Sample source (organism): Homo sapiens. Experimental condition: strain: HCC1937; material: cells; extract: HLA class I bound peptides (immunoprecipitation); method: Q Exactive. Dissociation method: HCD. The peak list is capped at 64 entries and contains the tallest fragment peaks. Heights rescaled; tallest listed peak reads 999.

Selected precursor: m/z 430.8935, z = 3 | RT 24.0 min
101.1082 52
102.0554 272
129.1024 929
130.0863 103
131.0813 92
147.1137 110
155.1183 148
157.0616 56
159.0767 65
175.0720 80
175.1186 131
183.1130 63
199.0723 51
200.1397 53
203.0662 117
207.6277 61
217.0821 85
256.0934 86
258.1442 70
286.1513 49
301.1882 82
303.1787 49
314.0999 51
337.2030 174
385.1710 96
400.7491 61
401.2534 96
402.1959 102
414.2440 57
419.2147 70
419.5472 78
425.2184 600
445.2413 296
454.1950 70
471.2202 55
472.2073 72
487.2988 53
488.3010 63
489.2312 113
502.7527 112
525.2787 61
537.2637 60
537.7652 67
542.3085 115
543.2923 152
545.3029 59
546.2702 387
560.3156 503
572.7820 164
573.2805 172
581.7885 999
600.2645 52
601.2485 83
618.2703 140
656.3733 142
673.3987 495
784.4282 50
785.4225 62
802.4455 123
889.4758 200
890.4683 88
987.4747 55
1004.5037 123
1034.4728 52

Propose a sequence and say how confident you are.
KASDSELERQK
Est. probability: 99%

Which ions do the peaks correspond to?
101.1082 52 a1
102.0554 272 imm E
129.1024 929 y1-18
130.0863 103 y1-17
131.0813 92 int. AS-28
147.1137 110 y1
155.1183 148 unknown
157.0616 56 unknown
159.0767 65 int. AS
175.0720 80 int. SD-28
175.1186 131 unknown
183.1130 63 b2-17
199.0723 51 int. SE-18
200.1397 53 b2
203.0662 117 int. SD
207.6277 61 y3-17(2+)
217.0821 85 int. SE
256.0934 86 unknown
258.1442 70 y2-17
286.1513 49 int. ER
301.1882 82 unknown
303.1787 49 unknown
314.0999 51 unknown
337.2030 174 y5(2+)
385.1710 96 b4-17
400.7491 61 unknown
401.2534 96 unknown
402.1959 102 b4
414.2440 57 y3-17
419.2147 70 unknown
419.5472 78 unknown
425.2184 600 precursor-17(3+)
445.2413 296 y7(2+)
454.1950 70 unknown
471.2202 55 b5-18
472.2073 72 b5-17
487.2988 53 unknown
488.3010 63 unknown
489.2312 113 b5
502.7527 112 y8(2+)
525.2787 61 unknown
537.2637 60 y9-18(2+)
537.7652 67 y9-18(2+) 13C
542.3085 115 y4-18
543.2923 152 y4-17
545.3029 59 unknown
546.2702 387 y9(2+)
560.3156 503 y4
572.7820 164 b10(2+)
573.2805 172 y10-17(2+)
581.7885 999 y10(2+)
600.2645 52 b6-18
601.2485 83 b6-17
618.2703 140 b6
656.3733 142 y5-17
673.3987 495 y5
784.4282 50 y6-18
785.4225 62 y6-17
802.4455 123 y6
889.4758 200 y7
890.4683 88 unknown
987.4747 55 y8-17
1004.5037 123 y8
1034.4728 52 unknown

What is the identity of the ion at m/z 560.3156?
That peak, m/z 560.3156, is y4: the last 4 residues (ERQK), charge 1+.

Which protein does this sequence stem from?
Plectin (PLEC, Q15149), residues 2037 to 2047.

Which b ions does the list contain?
b2, b4, b5, b6 and b10.

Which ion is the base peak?
The ion y10(2+) accounts for m/z 581.7885: the last 10 residues (ASDSELERQK), charge 2+.